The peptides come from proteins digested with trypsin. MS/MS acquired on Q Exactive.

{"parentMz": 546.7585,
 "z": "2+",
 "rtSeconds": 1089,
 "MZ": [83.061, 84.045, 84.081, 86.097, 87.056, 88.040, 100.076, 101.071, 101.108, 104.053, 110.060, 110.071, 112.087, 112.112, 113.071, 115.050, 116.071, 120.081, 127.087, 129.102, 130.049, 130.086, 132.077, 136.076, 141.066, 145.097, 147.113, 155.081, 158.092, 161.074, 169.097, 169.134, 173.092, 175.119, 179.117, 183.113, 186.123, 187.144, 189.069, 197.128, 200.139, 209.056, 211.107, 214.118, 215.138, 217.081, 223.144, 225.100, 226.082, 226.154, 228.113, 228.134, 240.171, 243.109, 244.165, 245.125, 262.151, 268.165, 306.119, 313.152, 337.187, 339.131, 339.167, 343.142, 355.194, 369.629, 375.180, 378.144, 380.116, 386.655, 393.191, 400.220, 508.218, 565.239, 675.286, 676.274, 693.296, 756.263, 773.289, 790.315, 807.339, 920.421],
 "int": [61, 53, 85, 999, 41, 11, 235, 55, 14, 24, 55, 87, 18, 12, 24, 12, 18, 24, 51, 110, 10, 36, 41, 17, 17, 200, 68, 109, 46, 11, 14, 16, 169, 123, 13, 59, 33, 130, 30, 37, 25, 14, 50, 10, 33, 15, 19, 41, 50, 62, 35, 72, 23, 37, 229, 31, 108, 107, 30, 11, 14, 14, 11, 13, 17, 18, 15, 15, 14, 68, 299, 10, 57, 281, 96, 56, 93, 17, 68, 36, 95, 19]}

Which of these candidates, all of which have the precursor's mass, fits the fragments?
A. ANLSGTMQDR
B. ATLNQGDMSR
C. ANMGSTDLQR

B
Tally of matched b and y ions: 1 for A, 10 for B and 1 for C.

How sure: high
Peaks accounted for: 86.097 imm L/I, 393.191 y3, 565.239 y5, 145.097 a2, 173.092 b2, 187.144 int TL-CO, 175.119 y1, 155.081 b2-H2O, 262.151 y2, 268.165 b3-H2O, 675.286 y6-H2O, 807.339 y7, 693.296 y6, 228.134 int LN, 508.218 y4, 676.274 y6-NH3, 101.071 imm Q, 84.045 imm Q-NH3, 158.092 y1-NH3, 87.056 imm N, 197.128 int TL-H2O, 243.109 int NQ, 790.315 y7-NH3, 215.138 int TL, 245.125 y2-NH3, 200.139 int LN-CO, 104.053 imm M, 920.421 y8, 112.087 imm R-NH3, 375.180 y3-H2O, 88.040 imm D, 400.220 b4